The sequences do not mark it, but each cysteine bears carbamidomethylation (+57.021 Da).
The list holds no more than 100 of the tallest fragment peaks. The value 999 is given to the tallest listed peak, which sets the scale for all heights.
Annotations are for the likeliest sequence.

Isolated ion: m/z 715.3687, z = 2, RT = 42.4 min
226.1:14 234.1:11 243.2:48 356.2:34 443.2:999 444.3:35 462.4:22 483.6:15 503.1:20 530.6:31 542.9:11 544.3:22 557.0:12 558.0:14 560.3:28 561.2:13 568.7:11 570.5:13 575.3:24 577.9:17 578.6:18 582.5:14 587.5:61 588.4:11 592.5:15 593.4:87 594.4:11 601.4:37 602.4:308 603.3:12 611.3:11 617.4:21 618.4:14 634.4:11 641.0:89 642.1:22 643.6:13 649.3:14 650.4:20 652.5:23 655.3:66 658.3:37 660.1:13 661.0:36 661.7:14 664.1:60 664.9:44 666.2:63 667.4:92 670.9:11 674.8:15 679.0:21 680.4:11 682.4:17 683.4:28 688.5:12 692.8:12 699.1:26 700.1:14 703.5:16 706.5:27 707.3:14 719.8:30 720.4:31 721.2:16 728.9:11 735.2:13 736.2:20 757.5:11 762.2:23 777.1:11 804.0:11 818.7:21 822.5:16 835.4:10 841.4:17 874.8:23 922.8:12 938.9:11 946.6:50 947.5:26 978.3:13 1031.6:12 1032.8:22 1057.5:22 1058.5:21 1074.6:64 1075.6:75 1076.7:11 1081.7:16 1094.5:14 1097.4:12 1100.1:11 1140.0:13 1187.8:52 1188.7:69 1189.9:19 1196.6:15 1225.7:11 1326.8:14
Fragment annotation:
946.6: y8
1074.6: y9 +Q
1187.8: y10 +I
243.2: b2 +NQ
356.2: b3 +I
706.5: precursor-H2O++
947.5: y8 iso1
Interpretation: NQIQDQEQLVSK (high, 90%)
Modifications: none
Theoretical neutral mass: 1428.7209 Da
Protein: Centromere protein F (CENPF, P49454)
Organism: Homo sapiens
Precursor neutral mass: 1428.723 Da

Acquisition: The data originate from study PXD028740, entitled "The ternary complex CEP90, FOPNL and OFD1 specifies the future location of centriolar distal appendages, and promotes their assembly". Biological source: Homo sapiens. Conditions of this sample: strain: HEK293 Flp-In T-REx; material: centrosome-nucleus complexes; extract: streptavidin pull-down (BioID). For digestion, trypsin was used. Spectra were acquired by CID fragmentation; the instrument was Orbitrap Fusion. Expect fragment mass errors of up to 0.5 m/z.